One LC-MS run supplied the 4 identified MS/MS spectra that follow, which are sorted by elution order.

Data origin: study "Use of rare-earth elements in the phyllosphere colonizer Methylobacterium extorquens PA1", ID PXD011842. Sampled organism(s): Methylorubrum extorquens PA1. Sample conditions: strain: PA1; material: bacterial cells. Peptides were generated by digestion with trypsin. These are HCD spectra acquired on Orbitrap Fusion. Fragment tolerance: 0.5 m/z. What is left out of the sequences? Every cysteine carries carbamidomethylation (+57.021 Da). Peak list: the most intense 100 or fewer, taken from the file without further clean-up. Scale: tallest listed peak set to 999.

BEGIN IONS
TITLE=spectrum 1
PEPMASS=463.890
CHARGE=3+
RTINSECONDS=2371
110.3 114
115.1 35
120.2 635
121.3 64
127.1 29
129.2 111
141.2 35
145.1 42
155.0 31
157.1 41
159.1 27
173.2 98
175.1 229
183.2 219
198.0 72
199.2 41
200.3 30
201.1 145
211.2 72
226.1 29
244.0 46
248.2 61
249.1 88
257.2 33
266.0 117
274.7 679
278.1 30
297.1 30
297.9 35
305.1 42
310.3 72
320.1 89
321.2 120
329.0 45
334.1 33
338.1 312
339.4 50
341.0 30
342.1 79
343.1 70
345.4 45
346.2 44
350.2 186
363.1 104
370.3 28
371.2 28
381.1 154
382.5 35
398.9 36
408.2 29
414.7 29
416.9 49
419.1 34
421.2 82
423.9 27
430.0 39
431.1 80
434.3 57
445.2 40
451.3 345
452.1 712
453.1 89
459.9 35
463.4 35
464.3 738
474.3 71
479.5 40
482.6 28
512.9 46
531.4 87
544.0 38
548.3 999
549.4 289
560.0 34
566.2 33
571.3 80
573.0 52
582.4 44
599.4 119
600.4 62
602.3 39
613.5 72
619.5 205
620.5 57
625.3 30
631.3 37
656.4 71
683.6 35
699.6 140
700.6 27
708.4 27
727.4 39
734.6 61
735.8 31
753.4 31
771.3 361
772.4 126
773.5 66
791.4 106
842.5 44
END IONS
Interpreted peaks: 175.1 [y(1) +R] | 338.1 [y(2) +Y] | 451.3 [y(3) +I] | 548.3 [y(4) +P] | 274.7 [y(4)++] | 619.5 [y(5) +A] | 791.4 [y(7) +GD] | 266.0 [b(2) +HQ] | 381.1 [b(3) +D] | 452.1 [b(4) +A] | 656.4 [b(6) +FG] | 771.3 [b(7) +D] | 321.2 [y(2)-NH3] | 249.1 [b(2)-NH3] | 363.1 [b(3)-H2O] | 599.4 [b(11)-H2O++ or b(5)] | 120.2 [Imm-F] | 453.1 [b(4) 13C] | 549.4 [y(4) 13C] | 620.5 [y(5) 13C] | 772.4 [b(7) 13C]
Assignment: HQDAFGDAPIYR, 0.99

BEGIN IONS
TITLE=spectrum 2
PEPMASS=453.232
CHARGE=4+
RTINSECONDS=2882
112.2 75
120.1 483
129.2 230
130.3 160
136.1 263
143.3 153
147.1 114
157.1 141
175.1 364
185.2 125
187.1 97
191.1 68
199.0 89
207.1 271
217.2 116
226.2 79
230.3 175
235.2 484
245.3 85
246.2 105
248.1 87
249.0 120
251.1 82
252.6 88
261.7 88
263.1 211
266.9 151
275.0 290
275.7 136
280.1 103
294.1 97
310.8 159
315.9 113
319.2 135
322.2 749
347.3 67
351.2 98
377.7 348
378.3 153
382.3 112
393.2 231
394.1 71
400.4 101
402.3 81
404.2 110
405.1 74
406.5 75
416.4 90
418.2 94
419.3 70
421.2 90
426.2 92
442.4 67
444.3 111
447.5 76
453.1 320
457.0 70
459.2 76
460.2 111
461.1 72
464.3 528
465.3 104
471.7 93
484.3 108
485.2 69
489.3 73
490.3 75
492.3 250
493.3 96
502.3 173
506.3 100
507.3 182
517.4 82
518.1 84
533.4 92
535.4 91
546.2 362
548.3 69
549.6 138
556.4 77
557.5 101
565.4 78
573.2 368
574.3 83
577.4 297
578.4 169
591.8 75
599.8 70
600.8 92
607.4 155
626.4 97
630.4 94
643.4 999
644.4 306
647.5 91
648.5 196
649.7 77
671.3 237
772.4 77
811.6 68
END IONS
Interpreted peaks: 175.1 [y(1) +R] | 459.2 [y(3) +HF] | 546.2 [y(4) +S] | 643.4 [y(5) +P] | 772.4 [y(6) +E] | 185.2 [b(2) +AL] | 393.2 [b(4) +HA] | 464.3 [b(5) +A] | 577.4 [b(6) +L] | 630.4 [b(7)-H2O] | 157.1 [a(2) or y(1)-H2O] | 322.2 [y(2) or b(3)] | 120.1 [Imm-F] | 394.1 [b(4) 13C] | 465.3 [b(5) 13C] | 644.4 [y(5) 13C]
Assignment: ALHAALAQDFEPSHFR, 0.99

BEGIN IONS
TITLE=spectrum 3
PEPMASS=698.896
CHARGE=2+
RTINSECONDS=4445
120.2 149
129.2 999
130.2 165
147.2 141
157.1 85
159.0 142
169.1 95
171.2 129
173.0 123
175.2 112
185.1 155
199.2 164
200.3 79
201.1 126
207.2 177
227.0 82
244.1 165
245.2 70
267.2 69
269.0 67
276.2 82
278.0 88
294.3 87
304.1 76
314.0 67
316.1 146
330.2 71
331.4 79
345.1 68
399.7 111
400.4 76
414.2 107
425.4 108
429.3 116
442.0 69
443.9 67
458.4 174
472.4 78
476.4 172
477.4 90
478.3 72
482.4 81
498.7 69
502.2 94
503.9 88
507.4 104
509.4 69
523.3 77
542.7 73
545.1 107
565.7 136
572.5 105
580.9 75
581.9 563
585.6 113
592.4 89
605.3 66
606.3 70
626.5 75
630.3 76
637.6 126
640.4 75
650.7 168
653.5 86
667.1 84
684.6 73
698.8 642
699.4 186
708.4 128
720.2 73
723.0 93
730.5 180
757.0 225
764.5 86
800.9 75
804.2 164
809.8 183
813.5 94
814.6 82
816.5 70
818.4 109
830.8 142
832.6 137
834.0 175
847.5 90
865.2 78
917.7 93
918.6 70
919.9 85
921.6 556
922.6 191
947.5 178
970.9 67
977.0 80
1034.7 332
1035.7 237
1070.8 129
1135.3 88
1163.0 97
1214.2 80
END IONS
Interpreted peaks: 147.2 [y(1) +K] | 331.4 [y(3) +LA] | 606.3 [y(5) +QF] | 921.6 [y(8) +SLD] | 1034.7 [y(9) +L] | 581.9 [y(10)++ +K] | 476.4 [b(4)] | 129.2 [y(1)-H2O] | 201.1 [y(2)-NH3] | 816.5 [y(7)-H2O] | 345.1 [b(3)-H2O] | 458.4 [b(4)-H2O] | 207.2 [a(2)] | 120.2 [Imm-F] | 922.6 [y(8) 13C] | 1035.7 [y(9) 13C]
Assignment: SFKLSLDQFLAK, 0.99

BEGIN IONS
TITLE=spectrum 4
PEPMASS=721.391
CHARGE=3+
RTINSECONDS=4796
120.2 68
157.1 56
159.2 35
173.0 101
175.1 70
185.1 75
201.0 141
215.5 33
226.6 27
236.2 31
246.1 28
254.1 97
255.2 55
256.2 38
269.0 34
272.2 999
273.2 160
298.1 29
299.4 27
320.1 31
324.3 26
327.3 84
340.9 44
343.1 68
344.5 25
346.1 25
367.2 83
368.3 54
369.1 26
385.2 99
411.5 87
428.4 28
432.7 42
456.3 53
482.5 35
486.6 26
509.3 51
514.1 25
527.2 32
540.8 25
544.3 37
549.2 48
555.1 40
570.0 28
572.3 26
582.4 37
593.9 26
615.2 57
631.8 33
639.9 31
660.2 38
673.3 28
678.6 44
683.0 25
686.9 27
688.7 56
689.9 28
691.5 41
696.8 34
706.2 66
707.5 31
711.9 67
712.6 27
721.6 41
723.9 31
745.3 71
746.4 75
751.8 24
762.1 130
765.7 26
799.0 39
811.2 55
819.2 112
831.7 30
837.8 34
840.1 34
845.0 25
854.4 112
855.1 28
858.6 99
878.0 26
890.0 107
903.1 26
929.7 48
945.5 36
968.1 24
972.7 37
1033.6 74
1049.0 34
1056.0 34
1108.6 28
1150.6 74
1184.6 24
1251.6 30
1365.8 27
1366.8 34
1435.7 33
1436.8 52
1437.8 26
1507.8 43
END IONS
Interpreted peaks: 175.1 [y(1) +R] | 745.3 [y(7)] | 1108.6 [y(10) +HII] | 683.0 [y(13)++ +NAA] | 762.1 [y(15)++ +TG] | 854.4 [y(17)++ +AI] | 201.0 [b(2) +SL] | 385.2 [b(4) +AL] | 456.3 [b(5) +A] | 527.2 [b(6) +A] | 157.1 [y(1)-H2O] | 411.5 [y(12)-H2O+++] | 367.2 [b(4)-H2O] | 509.3 [b(6)-H2O] | 173.0 [a(2)] | 254.1 [b(3)-H2O or y(2)-H2O] | 272.2 [y(2) or b(3)]
Assignment: SLALAAITGNAAHIIATDADPR, 0.99